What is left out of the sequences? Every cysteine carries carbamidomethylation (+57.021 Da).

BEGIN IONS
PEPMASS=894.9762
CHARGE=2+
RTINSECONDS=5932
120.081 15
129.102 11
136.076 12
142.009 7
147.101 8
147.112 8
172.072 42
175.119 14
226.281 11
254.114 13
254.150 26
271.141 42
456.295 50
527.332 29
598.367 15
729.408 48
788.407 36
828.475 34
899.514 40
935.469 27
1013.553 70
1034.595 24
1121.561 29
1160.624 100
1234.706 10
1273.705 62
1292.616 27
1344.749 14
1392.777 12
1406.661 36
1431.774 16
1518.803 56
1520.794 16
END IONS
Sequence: NGVSSALFNAVMAAPALR (prob. 99%)
PTMs: none | Elemental formula: C78H129N23O23S | Calculated monoisotopic mass: 1787.9352 Da | Error: +1.5 ppm | Bond coverage: 14 of 17 | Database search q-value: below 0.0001 | Measured neutral mass: 1787.938 Da | Residues the ladder does not order: N1-G2, P15-L17
Fragment assignments: [(175.12, "y(1)"), (456.30, "y(4)"), (527.33, "y(5)"), (598.37, "y(6)"), (729.41, "y(7)"), (828.48, "y(8)"), (899.51, "y(9)"), (1013.55, "y(10)"), (1160.62, "y(11)"), (1273.71, "y(12)"), (1344.75, "y(13)"), (1431.77, "y(14)"), (1518.80, "y(15)"), (172.07, "b(2)"), (271.14, "b(3)"), (254.11, "b(3)-NH3"), (120.08, "immonium F")]

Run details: Sample from Solanum lycopersicum. Recorded for this sample: strain: Micro-Tom; material: stamens from 10 mm floral buds. Proteins were proteolysed with trypsin. Acquisition was done on Q Exactive.